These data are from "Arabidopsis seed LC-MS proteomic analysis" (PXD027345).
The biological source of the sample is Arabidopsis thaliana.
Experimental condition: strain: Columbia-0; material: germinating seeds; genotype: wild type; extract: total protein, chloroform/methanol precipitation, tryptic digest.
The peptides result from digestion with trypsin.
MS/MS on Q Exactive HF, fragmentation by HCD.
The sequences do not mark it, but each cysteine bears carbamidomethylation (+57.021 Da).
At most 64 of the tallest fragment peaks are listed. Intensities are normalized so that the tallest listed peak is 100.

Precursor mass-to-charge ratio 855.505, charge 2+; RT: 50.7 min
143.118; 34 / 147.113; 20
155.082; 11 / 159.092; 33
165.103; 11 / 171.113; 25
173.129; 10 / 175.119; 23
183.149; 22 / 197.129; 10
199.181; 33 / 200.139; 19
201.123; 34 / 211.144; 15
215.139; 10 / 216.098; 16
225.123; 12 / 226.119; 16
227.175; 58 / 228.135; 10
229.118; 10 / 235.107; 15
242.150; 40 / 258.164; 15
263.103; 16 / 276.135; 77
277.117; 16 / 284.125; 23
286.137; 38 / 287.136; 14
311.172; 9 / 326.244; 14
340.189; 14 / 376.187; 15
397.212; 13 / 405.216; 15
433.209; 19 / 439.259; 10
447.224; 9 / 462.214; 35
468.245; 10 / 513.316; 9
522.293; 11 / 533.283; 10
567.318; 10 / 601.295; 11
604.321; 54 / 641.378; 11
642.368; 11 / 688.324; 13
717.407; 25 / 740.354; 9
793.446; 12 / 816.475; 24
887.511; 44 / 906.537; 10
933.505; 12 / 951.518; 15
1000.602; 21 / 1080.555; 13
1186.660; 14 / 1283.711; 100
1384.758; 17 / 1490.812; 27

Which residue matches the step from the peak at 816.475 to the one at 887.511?
A gap of 71.036 fits alanine (A), residue mass 71.037.

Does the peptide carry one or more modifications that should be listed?
No reportable modification.

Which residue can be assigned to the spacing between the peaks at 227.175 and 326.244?
A difference of 99.069 is observed; it matches valine (V), residue mass 99.068.

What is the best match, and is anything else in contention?
LLVTPGEIAVIPQGFR
Confidence in the match: 0.99

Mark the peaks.
y1 175.119
a2 199.181
b2 227.175
int. PGE 284.125
b3 326.244
int. PGEI 397.212
int. PGEIA 468.245
int. PGEIAV 567.318
y5 604.321
y6 717.407
y7 816.475
y8 887.511
y9 1000.602
y11 1186.660
y12 1283.711
y13 1384.758

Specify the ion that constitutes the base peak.
Peak at m/z 1283.711, assigned y12: the last 12 residues (PGEIAVIPQGFR), charge 1+.

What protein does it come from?
Homogentisate 1,2-dioxygenase (HGO, Q9ZRA2), residues 178 to 193 (other genes whose proteins hold it: 2).